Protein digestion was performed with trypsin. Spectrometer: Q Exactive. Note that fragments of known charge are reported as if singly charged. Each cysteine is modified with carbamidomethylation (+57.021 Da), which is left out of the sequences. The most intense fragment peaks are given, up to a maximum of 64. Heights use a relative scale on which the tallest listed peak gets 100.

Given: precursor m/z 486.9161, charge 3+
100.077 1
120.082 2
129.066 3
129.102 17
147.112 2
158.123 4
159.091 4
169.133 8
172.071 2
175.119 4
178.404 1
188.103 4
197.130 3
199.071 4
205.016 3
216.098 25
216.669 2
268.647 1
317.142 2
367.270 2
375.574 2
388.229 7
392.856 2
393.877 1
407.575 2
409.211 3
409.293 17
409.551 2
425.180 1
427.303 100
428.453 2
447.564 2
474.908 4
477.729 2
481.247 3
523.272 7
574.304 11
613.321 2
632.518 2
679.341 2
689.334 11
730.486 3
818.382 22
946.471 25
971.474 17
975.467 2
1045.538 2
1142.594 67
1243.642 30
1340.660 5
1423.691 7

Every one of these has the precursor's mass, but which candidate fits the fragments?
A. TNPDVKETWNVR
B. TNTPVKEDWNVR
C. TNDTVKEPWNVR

TNTPVKEDWNVR, candidate B. Matched b and y ions per candidate: 6 for A, 13 for B and 6 for C.

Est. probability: 99%
Annotated peaks: 159.091: imm W; 169.133: int PV-CO; 175.119: y1; 188.103: a2; 197.130: int PV; 199.071: b2-NH3; 216.098: b2; 317.142: b3; 388.229: y3; 481.247: p-NH3^3; 523.272: y8^2; 574.304: y4; 613.321: y10-H2O^2; 679.341: y11^2; 689.334: y5; 818.382: y6; 946.471: y7; 1045.538: y8; 1142.594: y9; 1243.642: y10; 1340.660: y11-NH3